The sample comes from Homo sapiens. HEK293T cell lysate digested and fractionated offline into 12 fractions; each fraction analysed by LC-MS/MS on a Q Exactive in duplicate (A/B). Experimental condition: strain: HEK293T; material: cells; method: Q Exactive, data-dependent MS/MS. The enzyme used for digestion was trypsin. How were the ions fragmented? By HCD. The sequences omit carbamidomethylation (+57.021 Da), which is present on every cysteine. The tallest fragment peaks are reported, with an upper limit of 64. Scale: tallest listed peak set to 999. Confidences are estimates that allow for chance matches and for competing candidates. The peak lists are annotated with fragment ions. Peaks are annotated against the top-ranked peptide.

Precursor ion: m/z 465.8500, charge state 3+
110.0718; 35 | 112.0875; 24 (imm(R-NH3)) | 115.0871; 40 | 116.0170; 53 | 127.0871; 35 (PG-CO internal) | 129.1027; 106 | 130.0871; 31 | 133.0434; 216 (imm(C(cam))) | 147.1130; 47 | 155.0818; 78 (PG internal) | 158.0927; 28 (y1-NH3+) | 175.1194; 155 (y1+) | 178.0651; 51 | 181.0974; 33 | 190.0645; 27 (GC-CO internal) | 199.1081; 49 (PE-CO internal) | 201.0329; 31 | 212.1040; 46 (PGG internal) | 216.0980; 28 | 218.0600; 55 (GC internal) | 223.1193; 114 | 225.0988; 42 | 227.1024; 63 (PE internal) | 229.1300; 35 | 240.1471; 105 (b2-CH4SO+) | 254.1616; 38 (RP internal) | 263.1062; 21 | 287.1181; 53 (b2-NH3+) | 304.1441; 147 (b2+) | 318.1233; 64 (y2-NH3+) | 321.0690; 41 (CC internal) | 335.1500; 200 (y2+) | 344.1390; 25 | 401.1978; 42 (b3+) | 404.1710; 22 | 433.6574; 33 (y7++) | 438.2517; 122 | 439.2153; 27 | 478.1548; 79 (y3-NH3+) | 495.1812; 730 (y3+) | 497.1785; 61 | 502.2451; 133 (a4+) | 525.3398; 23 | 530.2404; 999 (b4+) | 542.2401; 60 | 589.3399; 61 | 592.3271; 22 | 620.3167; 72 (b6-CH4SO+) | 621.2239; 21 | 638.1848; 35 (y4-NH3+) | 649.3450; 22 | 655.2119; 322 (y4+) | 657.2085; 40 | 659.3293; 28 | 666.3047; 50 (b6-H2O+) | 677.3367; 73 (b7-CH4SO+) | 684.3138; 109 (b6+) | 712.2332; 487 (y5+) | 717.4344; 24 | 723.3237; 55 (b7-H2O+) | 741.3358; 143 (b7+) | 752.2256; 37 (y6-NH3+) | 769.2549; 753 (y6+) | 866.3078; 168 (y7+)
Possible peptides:
- M[Oxidation]RPEPGGCCCR (99%)
Mods: oxidation on M1
Elemental formula: C51H86N20O18S4
Bonds covered: 9 of 10